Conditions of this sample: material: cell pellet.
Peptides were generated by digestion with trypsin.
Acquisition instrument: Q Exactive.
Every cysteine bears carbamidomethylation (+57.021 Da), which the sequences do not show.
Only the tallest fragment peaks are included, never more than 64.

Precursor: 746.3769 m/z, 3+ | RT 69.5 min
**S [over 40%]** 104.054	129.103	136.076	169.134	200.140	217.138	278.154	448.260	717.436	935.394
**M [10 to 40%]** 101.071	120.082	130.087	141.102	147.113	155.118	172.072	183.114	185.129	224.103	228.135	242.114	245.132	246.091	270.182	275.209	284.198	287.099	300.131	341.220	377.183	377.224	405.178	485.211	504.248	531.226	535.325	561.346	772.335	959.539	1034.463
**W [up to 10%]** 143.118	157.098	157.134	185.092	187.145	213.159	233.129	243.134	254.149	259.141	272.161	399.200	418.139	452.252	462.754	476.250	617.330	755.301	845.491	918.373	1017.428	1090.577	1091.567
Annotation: immonium Y = 136.076 | y2 = 278.154 | a2 = 217.138 | y1-H2O = 129.103 | immonium M = 104.054 | y4 = 448.260 | b9 = 935.394 | y7 = 717.436 | y1 = 147.113 | b8 = 772.335 | internal PSGY = 405.178 | y9 = 959.539 | internal GVIA = 341.220 | internal PSGYV = 504.248 | y5 = 561.346 | b10 = 1034.463 | y1-NH3 = 130.087 | b2 = 245.132 | internal NQG = 300.131 | internal NGD = 287.099 | y3 = 377.224 | internal NG = 172.072 | internal IA = 185.129 | b5 = 531.226 | internal VIA = 284.198 | internal MN = 246.091 | internal PSG = 242.114 | internal GVI = 270.182 | internal PSG-H2O = 224.103 | immonium Q = 101.071 | internal MNGD = 418.139 | internal PS = 185.092 | internal NQGV = 399.200 | internal IA-CO = 157.134 | internal PSGYVL = 617.330 | internal GV = 157.098 | y10 = 1090.577 | y8 = 845.491 | b8-NH3 = 755.301 | b9-NH3 = 918.373 | internal VL = 213.159 | b10-NH3 = 1017.428
Peptide candidates:
1. LMNGDPSGYVLMNQGVIAVMK: 0.99
Precursor error: +1.5 ppm | Matched intensity: 68% | Bonds covered: 14 of 20 | Protein match: Probable sugar-binding periplasmic protein (FUT82_15225, A0A0B7GUY2)